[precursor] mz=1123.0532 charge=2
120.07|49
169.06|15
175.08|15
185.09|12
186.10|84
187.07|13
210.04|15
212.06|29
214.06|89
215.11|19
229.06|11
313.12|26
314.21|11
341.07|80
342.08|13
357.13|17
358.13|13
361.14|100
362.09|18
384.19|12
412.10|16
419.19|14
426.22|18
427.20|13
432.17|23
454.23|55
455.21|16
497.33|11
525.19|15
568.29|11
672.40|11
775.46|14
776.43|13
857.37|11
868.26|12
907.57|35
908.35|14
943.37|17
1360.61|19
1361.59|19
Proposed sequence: NVFAPNEIPDEMINEILMR
Estimated probability: 90%
Molecular formula: C98H157N25O31S2
Precursor error: -0.0 ppm
Bonds covered: 7 of 18
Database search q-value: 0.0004
Protein match: Uncharacterized protein YMR130W (YMR130W, Q04223)
Residues: 95-113
Protein's organism: Saccharomyces cerevisiae
Stretches of unproven order: N1-V2, P5-I8, P9-I13, N14-I16, L17-M18
Peak annotations:
120.07|49 [imm(F)]
169.06|15 [?]
175.08|15 [y1]
185.09|12 [?]
186.10|84 [a2]
187.07|13 [?]
210.04|15 [?]
212.06|29 [?]
214.06|89 [b2]
215.11|19 [?]
229.06|11 [?]
313.12|26 [?]
314.21|11 [?]
341.07|80 [?]
342.08|13 [?]
357.13|17 [?]
358.13|13 [?]
361.14|100 [b3]
362.09|18 [b3 isotope]
384.19|12 [?]
412.10|16 [?]
419.19|14 [y3]
426.22|18 [?]
427.20|13 [?]
432.17|23 [b4]
454.23|55 [?]
455.21|16 [?]
497.33|11 [?]
525.19|15 [?]
568.29|11 [?]
672.40|11 [?]
775.46|14 [y6]
776.43|13 [?]
857.37|11 [a8]
868.26|12 [b8-NH3]
907.57|35 [y15 2+]
908.35|14 [?]
943.37|17 [?]
1360.61|19 [y11]
1361.59|19 [y11 isotope]

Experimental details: Species: Saccharomyces cerevisiae. Sample conditions: material: chromatin fraction. Enzymatic digestion was performed using trypsin. Peptides were fragmented with HCD and the spectra were recorded on Orbitrap Fusion. Fragment masses are of low resolution, good to about 0.5 m/z.